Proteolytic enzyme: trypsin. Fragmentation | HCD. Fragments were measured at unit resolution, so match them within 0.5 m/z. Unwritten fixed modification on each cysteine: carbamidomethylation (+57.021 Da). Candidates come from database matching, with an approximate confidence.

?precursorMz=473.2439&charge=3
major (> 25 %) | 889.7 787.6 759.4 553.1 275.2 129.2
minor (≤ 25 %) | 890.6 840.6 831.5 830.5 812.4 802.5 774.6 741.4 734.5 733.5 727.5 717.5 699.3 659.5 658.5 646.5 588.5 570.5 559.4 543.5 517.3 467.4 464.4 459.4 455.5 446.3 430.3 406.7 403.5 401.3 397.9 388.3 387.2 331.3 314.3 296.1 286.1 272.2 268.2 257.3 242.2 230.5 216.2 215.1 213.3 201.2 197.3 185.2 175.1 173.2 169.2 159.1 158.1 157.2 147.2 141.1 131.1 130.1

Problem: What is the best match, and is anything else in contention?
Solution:
1. (+27.99)-EGVSKDDAEALKK	0.90

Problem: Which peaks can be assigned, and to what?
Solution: 129.2 = y1-H2O; 147.2 = y1; 158.1 = b1; 215.1 = b2; 257.3 = y2-H2O; 275.2 = y2; 286.1 = a3; 296.1 = b3-H2O; 388.3 = y3; 401.3 = b4; 406.7 = b8-H2O++; 459.4 = y4; 553.1 = y10++; 570.5 = y5-H2O; 588.5 = y5; 741.4 = b7-H2O; 759.4 = b7; 774.6 = y7; 812.4 = b8-H2O; 830.5 = b8; 831.5 = b8 isotope; 889.7 = y8; 890.6 = y8 isotope

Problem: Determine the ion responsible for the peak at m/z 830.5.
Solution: The ion observed at m/z 830.5 is b8. It represents the first 8 residues (EGVSKDDA), charge 1+.

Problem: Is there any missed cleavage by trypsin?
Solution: Number missed: 2, directly after K5 and K12.